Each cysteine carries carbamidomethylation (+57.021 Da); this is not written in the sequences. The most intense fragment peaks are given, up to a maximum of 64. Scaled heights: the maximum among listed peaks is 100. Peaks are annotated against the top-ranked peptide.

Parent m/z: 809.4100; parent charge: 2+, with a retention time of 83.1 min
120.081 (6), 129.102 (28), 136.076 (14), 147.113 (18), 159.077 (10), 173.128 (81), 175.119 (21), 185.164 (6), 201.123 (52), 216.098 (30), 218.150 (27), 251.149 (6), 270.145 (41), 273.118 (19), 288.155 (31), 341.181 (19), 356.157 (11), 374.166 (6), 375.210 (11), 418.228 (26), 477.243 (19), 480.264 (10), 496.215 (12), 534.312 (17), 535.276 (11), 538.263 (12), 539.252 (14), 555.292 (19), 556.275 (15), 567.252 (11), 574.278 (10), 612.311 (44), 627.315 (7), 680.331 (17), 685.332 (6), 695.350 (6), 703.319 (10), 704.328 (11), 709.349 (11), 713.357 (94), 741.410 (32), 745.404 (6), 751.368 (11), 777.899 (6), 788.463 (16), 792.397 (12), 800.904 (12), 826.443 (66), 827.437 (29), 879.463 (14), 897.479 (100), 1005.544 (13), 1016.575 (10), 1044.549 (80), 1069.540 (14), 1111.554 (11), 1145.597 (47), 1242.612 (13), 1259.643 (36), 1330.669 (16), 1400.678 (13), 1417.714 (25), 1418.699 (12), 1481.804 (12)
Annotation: {"147.113": "y1", "218.150": "y2", "418.228": "y4", "555.292": "y5", "612.311": "y6", "713.357": "y7", "826.443": "y8", "897.479": "y9", "1044.549": "y10", "1145.597": "y11", "1259.643": "y12", "1330.669": "y13", "1417.714": "y14", "709.349": "y14²⁺", "201.123": "b2", "288.155": "b3", "574.278": "b6", "792.397": "b8", "1400.678": "b14", "129.102": "y1-H2O", "538.263": "y5-NH3", "695.350": "y7-H2O", "879.463": "y9-H2O", "1242.612": "y12-NH3", "270.145": "b3-H2O", "341.181": "b4-H2O", "556.275": "b6-H2O", "704.328": "b7-NH3", "627.315": "b13-H2O²⁺", "173.128": "a2", "800.904": "prec-NH3²⁺", "159.077": "int. SA", "216.098": "int. NT", "273.118": "int. SAN", "374.166": "int. SANT", "120.081": "imm F"}
Call: SLSANTFAITGHAEAK - very high, 99%
Mods: none
Elemental formula: C70H112N20O24
Calculated monoisotopic mass: 1616.8158 Da
Error: -6.4 ppm
Explained intensity: 74%
Bonds covered: 13 of 15
Taxon: Homo sapiens
Measured neutral mass: 1616.805 Da

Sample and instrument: The sample is from Homo sapiens. Experimental condition: run type: fraction series; strain: HEK293; material: cells; dose: 250 µg peptide; fraction: 06. Fragmentation = HCD.